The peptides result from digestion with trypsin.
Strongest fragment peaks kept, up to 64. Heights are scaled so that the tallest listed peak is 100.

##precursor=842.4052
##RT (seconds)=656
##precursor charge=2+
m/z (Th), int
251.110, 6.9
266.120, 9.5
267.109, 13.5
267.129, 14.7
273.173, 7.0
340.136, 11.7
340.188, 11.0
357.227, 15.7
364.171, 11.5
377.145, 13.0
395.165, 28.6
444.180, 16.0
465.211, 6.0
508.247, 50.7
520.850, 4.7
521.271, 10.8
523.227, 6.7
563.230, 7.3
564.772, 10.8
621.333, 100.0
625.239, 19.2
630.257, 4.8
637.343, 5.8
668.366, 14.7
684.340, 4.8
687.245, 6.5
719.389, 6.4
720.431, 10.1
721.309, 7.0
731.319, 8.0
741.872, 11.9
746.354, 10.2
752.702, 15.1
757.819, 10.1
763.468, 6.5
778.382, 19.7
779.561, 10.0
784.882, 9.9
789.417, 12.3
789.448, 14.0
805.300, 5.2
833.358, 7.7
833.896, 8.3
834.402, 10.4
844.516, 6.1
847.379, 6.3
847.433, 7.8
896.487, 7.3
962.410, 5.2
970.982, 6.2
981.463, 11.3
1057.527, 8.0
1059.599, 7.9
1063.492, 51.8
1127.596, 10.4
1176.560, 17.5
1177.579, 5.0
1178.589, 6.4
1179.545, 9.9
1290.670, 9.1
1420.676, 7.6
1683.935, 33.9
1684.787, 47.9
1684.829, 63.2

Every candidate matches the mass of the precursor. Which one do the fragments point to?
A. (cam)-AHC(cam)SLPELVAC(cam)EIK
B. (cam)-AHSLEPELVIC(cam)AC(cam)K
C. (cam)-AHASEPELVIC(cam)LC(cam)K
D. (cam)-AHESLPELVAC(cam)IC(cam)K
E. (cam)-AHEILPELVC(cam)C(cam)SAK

(cam)-AHEILPELVC(cam)C(cam)SAK, choice E.

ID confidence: 0.85
Ions assigned: 266.120 b2 | 340.188 int LPE | 395.165 b3 | 465.211 y4 | 508.247 b4 | 621.333 b5 | 625.239 y5 | 778.382 y13++ | 833.896 p-NH3++ | 834.402 p-NH3++ isotope | 847.433 b7 | 1059.599 b9 | 1063.492 y9 | 1176.560 y10